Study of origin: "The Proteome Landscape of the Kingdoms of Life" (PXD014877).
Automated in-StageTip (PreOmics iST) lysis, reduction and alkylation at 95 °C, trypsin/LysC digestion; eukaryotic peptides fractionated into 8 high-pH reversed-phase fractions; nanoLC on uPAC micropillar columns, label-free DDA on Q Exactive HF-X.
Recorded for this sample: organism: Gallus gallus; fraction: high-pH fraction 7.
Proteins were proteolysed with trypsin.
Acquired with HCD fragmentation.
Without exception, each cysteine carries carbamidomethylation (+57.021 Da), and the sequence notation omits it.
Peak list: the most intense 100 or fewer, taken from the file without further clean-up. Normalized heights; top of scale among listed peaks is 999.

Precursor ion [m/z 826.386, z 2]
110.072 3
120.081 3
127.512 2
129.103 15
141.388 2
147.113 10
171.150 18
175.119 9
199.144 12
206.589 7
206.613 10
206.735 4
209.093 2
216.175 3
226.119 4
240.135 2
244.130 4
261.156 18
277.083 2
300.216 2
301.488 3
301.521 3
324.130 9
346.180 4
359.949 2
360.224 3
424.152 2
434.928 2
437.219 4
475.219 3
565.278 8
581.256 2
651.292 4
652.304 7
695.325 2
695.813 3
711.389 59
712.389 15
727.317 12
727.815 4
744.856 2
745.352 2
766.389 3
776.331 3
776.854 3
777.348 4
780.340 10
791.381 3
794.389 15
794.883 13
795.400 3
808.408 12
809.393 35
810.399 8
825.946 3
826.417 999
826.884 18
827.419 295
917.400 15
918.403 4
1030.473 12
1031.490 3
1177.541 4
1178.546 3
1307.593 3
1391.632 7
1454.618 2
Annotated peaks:
110.072: Imm-H
120.081: Imm-F
129.103: y1-18
147.113: y1
171.150: a2
199.144: b2
244.130: y2-17
261.156: y2
346.180: b3
360.224: y3
424.152: internal M[Oxidation]EF
475.219: b4
581.256: b9^2
651.292: y5
727.317: y11^2
727.815: y11^2 iso1
744.856: y12-64^2
745.352: y12-64^2 iso1
776.854: y12^2
780.340: y6
794.389: parent-64^2
917.400: y7
918.403: y7 iso1
1030.473: y8
1177.541: y9
1178.546: y9 iso1
1391.632: b11
Proposed peptide: VVM[Oxidation]EFLHECMVNK [99%]
Modified residues: oxidation on M3
Molecular formula: C71H114N18O21S3
Monoisotopic mass: 1650.7568 Da
Cleavages seen: 12 of 12
Residues whose order the peaks leave open: none